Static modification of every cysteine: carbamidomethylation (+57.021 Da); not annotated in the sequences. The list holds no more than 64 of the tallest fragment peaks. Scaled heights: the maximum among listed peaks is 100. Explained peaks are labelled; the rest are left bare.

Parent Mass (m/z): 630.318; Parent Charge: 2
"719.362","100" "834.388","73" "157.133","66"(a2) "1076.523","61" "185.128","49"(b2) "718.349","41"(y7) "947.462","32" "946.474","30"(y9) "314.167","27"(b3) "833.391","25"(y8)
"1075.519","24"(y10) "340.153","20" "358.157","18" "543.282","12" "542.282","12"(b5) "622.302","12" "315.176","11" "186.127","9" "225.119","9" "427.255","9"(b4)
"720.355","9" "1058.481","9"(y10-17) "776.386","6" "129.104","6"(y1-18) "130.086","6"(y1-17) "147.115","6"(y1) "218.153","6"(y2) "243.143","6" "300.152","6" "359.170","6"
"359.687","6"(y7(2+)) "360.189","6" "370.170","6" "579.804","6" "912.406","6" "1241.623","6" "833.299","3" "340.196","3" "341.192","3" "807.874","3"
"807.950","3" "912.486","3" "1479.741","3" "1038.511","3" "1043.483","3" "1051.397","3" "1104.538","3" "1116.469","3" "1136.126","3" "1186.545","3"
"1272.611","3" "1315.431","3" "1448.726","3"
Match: ALELDPSNAMAK
Est. probability: 0.99
Molecular formula: C53H90N14O19S; Matched intensity: 41%; Bonds covered: 6 of 11; Neutral mass: 1258.621 Da; Stretches of unproven order: A1-L2, P6-M10

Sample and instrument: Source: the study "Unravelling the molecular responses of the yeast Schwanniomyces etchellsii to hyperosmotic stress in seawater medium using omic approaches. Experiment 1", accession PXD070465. The sample: organism: Schwanniomyces etchellsii; strain: CECT 11406; material: yeast cells. Digest: trypsin. Mass spectrometer: TripleTOF 6600+.